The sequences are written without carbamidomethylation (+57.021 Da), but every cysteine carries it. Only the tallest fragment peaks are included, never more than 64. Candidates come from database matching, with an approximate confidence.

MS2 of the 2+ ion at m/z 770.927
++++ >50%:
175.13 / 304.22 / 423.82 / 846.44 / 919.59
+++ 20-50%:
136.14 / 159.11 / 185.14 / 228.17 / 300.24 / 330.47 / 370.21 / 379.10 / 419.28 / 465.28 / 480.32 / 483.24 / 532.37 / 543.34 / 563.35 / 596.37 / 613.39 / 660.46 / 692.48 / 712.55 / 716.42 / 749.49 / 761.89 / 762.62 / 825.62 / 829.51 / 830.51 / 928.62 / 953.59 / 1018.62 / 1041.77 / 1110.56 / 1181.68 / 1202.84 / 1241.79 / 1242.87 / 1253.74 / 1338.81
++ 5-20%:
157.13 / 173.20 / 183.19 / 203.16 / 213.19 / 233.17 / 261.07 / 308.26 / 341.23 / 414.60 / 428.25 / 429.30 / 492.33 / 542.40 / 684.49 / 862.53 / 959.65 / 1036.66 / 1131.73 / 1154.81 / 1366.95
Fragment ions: 175.13 y1, 716.42 y5, 829.51 y6, 928.62 y7, 1041.77 y8, 1154.81 y9, 1241.79 y10, 185.14 b1, 300.24 b2, 613.39 b5, 712.55 b6, 825.62 b7, 953.59 b8, 1253.74 b10, 370.21 b3-NH3, 483.24 b4-NH3, 596.37 b5-NH3, 157.13 a1 or y1-H2O, 761.89 precursor-H2O++, 159.11 immonium W, 830.51 y6 isotope, 1242.87 y10 isotope
Call: [+27.9949]-RDSLLVIQWNIR
P(correct): 80%
Measured neutral mass: 1539.839 Da

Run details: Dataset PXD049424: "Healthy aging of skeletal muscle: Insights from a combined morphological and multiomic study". Taxon: Homo sapiens. Protease: trypsin. Spectra from Orbitrap Fusion Lumos, fragmentation method HCD. The fragment scans are low resolution (about ±0.5 m/z).